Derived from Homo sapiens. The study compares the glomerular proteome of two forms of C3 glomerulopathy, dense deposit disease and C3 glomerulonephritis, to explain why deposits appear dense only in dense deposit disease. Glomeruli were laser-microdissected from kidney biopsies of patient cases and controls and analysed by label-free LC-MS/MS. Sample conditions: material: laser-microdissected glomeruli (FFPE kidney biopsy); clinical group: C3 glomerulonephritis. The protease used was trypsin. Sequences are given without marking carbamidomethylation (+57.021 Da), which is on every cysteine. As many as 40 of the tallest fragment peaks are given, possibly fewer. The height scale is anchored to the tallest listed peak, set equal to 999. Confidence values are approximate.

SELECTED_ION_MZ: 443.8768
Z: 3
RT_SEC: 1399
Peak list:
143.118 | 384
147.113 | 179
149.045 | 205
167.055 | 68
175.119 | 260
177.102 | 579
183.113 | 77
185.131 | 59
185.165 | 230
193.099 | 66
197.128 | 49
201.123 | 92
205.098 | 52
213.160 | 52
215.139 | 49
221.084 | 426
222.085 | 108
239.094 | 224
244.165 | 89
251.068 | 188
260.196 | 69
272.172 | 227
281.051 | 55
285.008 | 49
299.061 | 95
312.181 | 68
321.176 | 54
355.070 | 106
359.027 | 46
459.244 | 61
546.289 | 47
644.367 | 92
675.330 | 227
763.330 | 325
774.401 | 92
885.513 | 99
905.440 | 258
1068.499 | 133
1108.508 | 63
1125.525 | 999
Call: GFGYK[Methyl]GSCFHR
Estimated confidence: good
Modifications: methylation on K5
Theoretical neutral mass: 1328.6084 Da
Precursor error: +0.1 ppm
Explained intensity: 42%
Cleavages seen: 7 of 10
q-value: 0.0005
Protein match: Peptidyl-prolyl cis-trans isomerase A (PPIA, P62937)
Protein positions: 45-55
Organism: Homo sapiens
Neutral mass: 1328.609 Da
Order taken from the database: G1-F2, G6-C8
Peak labels: y9 = 1125.525, a2 = 177.102, y6 = 763.330, y1 = 175.119, y7 = 905.440, y8 = 1068.499, y2 = 312.181, y9-NH3 = 1108.508, y3 = 459.244, b2 = 205.098